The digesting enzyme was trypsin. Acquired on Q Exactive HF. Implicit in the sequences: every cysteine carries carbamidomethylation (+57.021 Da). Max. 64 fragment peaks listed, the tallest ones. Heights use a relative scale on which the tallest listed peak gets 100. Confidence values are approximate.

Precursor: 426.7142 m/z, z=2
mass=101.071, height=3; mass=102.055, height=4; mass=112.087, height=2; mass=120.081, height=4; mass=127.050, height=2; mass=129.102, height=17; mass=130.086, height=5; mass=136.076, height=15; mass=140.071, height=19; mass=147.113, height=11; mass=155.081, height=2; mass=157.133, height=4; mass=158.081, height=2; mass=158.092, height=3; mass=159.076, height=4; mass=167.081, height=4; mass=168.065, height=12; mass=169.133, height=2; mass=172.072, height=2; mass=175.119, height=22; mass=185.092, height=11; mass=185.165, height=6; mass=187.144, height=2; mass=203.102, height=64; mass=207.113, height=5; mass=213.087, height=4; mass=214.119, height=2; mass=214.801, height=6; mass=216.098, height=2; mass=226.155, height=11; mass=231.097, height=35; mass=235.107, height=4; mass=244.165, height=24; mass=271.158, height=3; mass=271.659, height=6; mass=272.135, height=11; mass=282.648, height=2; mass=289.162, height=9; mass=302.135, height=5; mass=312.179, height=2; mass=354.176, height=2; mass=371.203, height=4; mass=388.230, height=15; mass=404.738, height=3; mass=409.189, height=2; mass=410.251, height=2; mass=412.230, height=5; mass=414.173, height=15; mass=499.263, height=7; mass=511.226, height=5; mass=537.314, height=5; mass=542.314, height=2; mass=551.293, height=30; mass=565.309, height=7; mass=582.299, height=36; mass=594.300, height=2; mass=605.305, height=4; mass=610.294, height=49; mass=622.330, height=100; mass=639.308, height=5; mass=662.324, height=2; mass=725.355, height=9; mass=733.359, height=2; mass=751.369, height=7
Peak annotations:
ion	m/z
y1	175.119
y2	289.162
y3	388.230
y4	551.293
y5	622.330
y6	751.369
b2	231.097
b3	302.135
y1-NH3	158.092
y2-NH3	272.135
y3-NH3	371.203
y5-NH3	605.305
y6-H2O	733.359
b2-H2O	213.087
a2	203.102
int(AY-CO)	207.113
int(VN)	214.119
int(AY)	235.107
Imm-E	102.055
Imm-R-NH3	112.087
Imm-Y	136.076
Top hit: TEAYVNR
P(correct): 99%
Modifications: none | Monoisotopic mass: 851.4137 Da | Explained intensity: 52% | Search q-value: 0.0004 | Precursor neutral mass: 851.414 Da